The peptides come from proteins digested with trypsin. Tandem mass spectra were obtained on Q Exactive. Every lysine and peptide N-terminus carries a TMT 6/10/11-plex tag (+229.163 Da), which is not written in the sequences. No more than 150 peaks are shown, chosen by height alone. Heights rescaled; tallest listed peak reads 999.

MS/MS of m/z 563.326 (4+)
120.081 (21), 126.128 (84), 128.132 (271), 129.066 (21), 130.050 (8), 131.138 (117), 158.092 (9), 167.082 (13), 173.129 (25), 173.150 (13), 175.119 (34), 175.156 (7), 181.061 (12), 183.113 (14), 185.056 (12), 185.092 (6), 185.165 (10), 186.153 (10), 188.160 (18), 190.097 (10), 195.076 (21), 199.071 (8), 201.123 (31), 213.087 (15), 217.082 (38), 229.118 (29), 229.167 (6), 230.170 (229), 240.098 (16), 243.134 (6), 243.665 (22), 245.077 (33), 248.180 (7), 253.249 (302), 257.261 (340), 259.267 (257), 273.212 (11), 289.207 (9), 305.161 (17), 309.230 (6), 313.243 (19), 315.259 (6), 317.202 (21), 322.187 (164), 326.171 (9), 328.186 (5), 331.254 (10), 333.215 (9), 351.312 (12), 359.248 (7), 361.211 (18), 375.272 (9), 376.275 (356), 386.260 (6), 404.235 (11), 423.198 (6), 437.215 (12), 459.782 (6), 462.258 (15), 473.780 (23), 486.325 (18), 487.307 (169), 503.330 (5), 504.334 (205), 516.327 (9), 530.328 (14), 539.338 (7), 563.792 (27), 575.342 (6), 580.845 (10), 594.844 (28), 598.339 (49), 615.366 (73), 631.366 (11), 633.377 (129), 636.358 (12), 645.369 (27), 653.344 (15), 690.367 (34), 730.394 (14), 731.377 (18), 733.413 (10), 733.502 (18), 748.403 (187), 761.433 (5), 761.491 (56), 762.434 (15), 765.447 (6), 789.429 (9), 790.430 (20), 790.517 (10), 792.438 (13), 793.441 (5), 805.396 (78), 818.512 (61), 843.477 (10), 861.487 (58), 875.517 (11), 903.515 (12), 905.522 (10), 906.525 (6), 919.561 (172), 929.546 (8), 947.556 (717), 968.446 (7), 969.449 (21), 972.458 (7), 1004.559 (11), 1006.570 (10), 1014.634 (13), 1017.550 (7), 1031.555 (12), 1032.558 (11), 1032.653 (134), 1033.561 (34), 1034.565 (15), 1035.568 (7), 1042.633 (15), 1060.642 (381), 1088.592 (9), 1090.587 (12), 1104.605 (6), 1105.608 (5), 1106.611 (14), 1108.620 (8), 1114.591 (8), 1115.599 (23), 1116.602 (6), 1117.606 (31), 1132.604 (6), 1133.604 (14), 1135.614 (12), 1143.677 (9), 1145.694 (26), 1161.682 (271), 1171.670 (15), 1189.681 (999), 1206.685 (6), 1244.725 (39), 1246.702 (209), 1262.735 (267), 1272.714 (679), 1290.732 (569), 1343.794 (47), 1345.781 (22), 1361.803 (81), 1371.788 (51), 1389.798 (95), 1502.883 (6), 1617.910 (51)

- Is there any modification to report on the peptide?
  No.

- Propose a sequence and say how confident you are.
  SSKGELETVLDEQK - 0.99

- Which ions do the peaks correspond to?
  126.13 [reporter ion] | 128.13 [reporter ion] | 131.14 [reporter ion] | 173.13 [int. TV-CO] | 183.11 [int. TV-H2O] | 201.12 [int. TV] | 217.08 [int. DE-CO] | 229.12 [int. LD] | 230.17 [intact tag] | 243.13 [int. EL] | 245.08 [int. DE] | 289.21 [a1] | 317.20 [b1] | 328.19 [int. VLD] | 359.25 [y1-NH3] | 376.28 [y1] | 404.24 [b2] | 486.33 [y2-H2O] | 487.31 [y2-NH3] | 504.33 [y2] | 615.37 [y3-H2O] | 631.37 [int. SKGE] | 633.38 [y3] | 645.37 [y13^3] | 730.39 [y4-H2O] | 731.38 [y4-NH3] | 733.50 [a3] | 748.40 [y4] | 761.49 [b3] | 790.52 [a4] | 818.51 [b4] | 843.48 [y5-H2O] | 861.49 [y5] | 919.56 [a5] | 929.55 [b5-H2O] | 947.56 [b5] | 1042.63 [b6-H2O] | 1060.64 [b6] | 1161.68 [a7] | 1171.67 [b7-H2O] | 1189.68 [b7] | 1262.74 [a8] | 1272.71 [b8-H2O] | 1290.73 [b8] | 1361.80 [a9] | 1371.79 [b9-H2O] | 1389.80 [b9] | 1502.88 [b10] | 1617.91 [b11]

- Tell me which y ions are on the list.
  y1, y2, y3, y4, y5 and y13.

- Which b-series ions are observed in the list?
  b1, b2, b3, b4, b5, b6, b7, b8, b9, b10 and b11.

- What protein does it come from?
  p54 protein (p54, O49927, Pisum sativum), residues 246 to 259.

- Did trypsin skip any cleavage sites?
  1 left uncut: after K3.